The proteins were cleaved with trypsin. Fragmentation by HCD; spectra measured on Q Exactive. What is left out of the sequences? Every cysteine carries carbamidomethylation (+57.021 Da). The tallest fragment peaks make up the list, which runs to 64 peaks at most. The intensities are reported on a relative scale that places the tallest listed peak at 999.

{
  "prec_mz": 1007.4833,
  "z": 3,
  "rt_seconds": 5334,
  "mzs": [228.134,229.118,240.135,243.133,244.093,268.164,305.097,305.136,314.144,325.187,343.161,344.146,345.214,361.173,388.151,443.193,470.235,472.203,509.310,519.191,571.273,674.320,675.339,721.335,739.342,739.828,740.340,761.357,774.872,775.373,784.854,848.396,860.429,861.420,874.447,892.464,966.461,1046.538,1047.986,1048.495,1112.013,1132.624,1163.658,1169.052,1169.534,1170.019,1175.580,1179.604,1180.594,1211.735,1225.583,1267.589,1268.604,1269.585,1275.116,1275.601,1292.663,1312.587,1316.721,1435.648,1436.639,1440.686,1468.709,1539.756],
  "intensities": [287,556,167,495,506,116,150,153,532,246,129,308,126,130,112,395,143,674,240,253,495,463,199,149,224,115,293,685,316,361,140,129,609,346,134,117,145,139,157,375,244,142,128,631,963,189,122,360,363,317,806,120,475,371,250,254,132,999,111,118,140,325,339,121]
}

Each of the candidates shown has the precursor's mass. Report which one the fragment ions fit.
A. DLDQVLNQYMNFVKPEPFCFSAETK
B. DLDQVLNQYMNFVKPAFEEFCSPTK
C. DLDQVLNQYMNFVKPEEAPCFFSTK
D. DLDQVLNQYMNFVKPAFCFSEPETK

DLDQVLNQYMNFVKPAFEEFCSPTK, candidate B. Series b and y, matched ions: 13 for A, 15 for B, 13 for C and 13 for D.

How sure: 0.90
Peak assignments:
- 1312.587: y11
- 1225.583: y20^2
- 472.203: b4
- 1169.052: y19^2
- 229.118: b2
- 571.273: b5
- 1048.495: y17^2 isotope
- 1440.686: y12
- 344.146: b3
- 1275.116: y21^2
- 1112.013: y18^2
- 739.342: y6
- 1047.986: y17^2
- 721.335: y6-H2O
- 966.461: y16^2
- 361.173: y6-H2O^2
- 343.161: int(DQV)
- 345.214: y3
- 1539.756: y13